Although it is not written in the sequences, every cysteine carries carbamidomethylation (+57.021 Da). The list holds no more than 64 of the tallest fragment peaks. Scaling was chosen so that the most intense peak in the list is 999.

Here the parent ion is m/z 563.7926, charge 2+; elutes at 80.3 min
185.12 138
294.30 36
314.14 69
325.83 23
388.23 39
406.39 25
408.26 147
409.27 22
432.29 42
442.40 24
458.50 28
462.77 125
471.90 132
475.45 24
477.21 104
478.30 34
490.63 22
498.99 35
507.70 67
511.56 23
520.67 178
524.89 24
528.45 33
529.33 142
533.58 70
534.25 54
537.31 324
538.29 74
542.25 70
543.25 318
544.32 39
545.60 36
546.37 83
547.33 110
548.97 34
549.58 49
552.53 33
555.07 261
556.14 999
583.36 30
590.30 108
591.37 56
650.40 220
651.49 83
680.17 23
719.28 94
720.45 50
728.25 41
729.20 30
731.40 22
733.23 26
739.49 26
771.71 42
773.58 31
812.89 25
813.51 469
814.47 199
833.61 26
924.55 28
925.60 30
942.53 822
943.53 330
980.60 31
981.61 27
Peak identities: 294.30 -> y2, 408.26 -> y3, 537.31 -> y4, 650.40 -> y5, 813.51 -> y6, 942.53 -> y7, 471.90 -> y7++, 185.12 -> b2, 314.14 -> b3, 477.21 -> b4, 590.30 -> b5, 719.28 -> b6, 980.60 -> b8, 924.55 -> y7-H2O, 462.77 -> y7-H2O++, 555.07 -> precursor-H2O++, 409.27 -> y3 iso1, 478.30 -> b4 iso1, 538.29 -> y4 iso1, 591.37 -> b5 iso1, 651.49 -> y5 iso1, 720.45 -> b6 iso1, 814.47 -> y6 iso1, 943.53 -> y7 iso1
Proposed sequence: AIEYLENFK
Confidence in the match: very strong
Other candidates: none in contention
Mods: none
Formula: C53H79N11O16
Error: +0.0 ppm
Bonds covered: 7 of 8
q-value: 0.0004
Precursor neutral mass: 1125.571 Da
Residues the ladder does not order: A1-I2

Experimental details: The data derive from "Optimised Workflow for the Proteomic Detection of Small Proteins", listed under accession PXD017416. Species: Bacillus subtilis subsp. subtilis str. 168. Proteins were subjected to digestion with trypsin. How were the ions fragmented? By CID. Expect fragment mass errors of up to 0.5 m/z.